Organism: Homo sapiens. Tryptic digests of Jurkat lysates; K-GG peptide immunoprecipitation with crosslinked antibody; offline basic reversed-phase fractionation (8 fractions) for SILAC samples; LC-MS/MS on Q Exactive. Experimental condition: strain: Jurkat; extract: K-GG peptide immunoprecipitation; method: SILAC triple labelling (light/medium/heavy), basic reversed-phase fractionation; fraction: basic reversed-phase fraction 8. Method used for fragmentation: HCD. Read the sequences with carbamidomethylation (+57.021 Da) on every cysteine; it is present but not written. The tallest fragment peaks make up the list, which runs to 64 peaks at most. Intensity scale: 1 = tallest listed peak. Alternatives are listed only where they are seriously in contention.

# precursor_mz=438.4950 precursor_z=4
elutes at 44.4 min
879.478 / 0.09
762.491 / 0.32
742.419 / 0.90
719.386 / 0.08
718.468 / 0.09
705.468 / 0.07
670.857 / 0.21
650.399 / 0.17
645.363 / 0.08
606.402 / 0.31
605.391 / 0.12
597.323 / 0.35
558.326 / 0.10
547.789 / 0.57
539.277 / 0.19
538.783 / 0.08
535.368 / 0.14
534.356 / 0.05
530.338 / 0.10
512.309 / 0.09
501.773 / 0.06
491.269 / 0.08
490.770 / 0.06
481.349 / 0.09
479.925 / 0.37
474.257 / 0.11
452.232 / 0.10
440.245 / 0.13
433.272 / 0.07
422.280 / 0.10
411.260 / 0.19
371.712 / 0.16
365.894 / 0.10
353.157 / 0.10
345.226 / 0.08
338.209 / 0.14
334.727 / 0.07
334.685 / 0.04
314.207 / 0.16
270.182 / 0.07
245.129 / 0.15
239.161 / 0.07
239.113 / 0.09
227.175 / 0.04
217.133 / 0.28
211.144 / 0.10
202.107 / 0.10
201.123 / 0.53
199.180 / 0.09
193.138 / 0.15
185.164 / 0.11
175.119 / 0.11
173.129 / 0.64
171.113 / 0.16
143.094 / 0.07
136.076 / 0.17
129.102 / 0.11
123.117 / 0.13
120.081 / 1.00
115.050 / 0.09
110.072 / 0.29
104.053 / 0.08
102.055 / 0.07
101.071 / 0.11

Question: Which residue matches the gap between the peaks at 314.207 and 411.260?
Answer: Spacing 97.053 -> proline (P), residue mass 97.053.

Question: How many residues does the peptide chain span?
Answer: Its length is 15 residues.

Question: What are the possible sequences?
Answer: TVLPFVNTHPDKLRN (high, 99%)

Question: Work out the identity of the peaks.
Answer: 110.072 [imm H], 115.050 [y1-H2O], 120.081 [imm F], 173.129 [a2], 201.123 [b2], 211.144 [internal LP], 217.133 [internal PF-CO], 239.113 [internal TH], 245.129 [internal PF], 314.207 [b3], 353.157 [internal NTH], 371.712 [y6++], 411.260 [b4], 440.245 [y7++], 479.925 [y12+++], 490.770 [y8++], 491.269 [y8++ iso1], 530.338 [y4], 538.783 [y9-H2O++], 539.277 [y9-NH3++], 547.789 [y9++], 558.326 [b5], 597.323 [y10++], 645.363 [y5], 670.857 [y11++], 719.386 [y12++], 742.419 [y6], 879.478 [y7]

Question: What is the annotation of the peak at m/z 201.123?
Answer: The ion b2 gives the peak at m/z 201.123; it corresponds to the first 2 residues (TV), charge 1+.

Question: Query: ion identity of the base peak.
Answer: It is imm F at m/z 120.081: the immonium ion of phenylalanine.

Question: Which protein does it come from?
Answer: Integrin beta-2 (ITGB2, P05107), residues 175 to 189.

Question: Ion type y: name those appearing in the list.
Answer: y4, y5, y6, y7, y8, y9, y10, y11 and y12.